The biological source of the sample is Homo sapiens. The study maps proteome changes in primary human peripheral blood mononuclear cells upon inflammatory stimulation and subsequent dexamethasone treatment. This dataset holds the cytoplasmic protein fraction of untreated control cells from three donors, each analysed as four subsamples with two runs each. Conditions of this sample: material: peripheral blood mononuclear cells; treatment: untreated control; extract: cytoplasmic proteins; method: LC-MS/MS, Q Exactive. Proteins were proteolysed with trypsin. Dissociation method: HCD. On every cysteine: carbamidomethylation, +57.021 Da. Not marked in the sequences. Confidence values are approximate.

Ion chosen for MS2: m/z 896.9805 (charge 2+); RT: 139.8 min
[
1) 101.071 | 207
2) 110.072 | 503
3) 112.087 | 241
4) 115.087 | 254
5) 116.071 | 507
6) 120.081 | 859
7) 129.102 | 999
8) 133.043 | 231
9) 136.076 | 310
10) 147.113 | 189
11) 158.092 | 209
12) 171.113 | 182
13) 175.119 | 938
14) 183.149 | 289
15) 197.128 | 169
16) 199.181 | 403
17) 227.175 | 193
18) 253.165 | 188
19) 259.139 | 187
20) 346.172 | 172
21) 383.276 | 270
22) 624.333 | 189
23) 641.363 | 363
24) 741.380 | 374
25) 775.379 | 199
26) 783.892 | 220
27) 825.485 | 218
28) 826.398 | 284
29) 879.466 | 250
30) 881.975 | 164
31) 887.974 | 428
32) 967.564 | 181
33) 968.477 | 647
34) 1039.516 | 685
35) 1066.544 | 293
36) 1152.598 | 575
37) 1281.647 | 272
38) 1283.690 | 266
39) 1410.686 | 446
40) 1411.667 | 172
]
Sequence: LLREELAAASSAAFSTR
ID confidence: secure
Modified residues: none; Bonds covered: 9 of 16; Protein: Serine/threonine-protein kinase N1 (PKN1, Q16512); Residues: 287-303
Annotation:
[
1) 101.071 | 207 "none"
2) 110.072 | 503 "none"
3) 112.087 | 241 "immonium R-NH3"
4) 115.087 | 254 "none"
5) 116.071 | 507 "none"
6) 120.081 | 859 "immonium F"
7) 129.102 | 999 "none"
8) 133.043 | 231 "none"
9) 136.076 | 310 "none"
10) 147.113 | 189 "none"
11) 158.092 | 209 "y1-NH3"
12) 171.113 | 182 "none"
13) 175.119 | 938 "y1"
14) 183.149 | 289 "none"
15) 197.128 | 169 "none"
16) 199.181 | 403 "a2"
17) 227.175 | 193 "b2"
18) 253.165 | 188 "none"
19) 259.139 | 187 "y2-NH3"
20) 346.172 | 172 "y3-NH3"
21) 383.276 | 270 "b3"
22) 624.333 | 189 "b5-NH3"
23) 641.363 | 363 "b5"
24) 741.380 | 374 "none"
25) 775.379 | 199 "y15-NH3²⁺"
26) 783.892 | 220 "y15²⁺"
27) 825.485 | 218 "b7"
28) 826.398 | 284 "y8"
29) 879.466 | 250 "none"
30) 881.975 | 164 "none"
31) 887.974 | 428 "prec-H2O²⁺"
32) 967.564 | 181 "b9"
33) 968.477 | 647 "y10"
34) 1039.516 | 685 "y11"
35) 1066.544 | 293 "none"
36) 1152.598 | 575 "y12"
37) 1281.647 | 272 "y13"
38) 1283.690 | 266 "b13"
39) 1410.686 | 446 "y14"
40) 1411.667 | 172 "none"
]